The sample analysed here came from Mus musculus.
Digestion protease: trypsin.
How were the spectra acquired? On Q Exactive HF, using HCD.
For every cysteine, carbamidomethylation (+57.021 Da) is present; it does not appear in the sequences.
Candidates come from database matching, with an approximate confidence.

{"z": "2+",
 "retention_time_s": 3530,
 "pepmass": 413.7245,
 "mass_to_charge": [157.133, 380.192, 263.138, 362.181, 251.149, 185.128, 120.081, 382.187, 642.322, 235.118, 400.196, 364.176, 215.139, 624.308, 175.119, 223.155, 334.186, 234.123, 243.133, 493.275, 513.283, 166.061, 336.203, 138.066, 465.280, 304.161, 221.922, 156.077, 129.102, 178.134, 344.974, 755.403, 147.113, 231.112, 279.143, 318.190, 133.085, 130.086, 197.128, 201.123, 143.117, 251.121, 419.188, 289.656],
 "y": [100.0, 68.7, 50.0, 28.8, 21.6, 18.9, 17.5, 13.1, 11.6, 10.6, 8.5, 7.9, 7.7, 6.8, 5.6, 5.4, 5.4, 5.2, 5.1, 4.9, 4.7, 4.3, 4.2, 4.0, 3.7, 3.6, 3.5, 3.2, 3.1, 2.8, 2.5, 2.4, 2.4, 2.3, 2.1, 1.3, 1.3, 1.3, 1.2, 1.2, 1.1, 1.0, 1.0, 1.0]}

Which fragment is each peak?
263.14,y2
400.20,y3
513.28,y4
642.32,y5
755.40,y6
185.13,b2
382.19,y3-18
624.31,y5-18
157.13,a2
215.14,int(LE-28)
223.16,int(LH-28)
235.12,int(HP)
243.13,int(LE)
251.15,int(LH)
362.18,int(ELH-18)
380.19,int(ELH)
493.28,int(LELH)
120.08,F immonium

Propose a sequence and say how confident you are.
1. ALELHPF	99%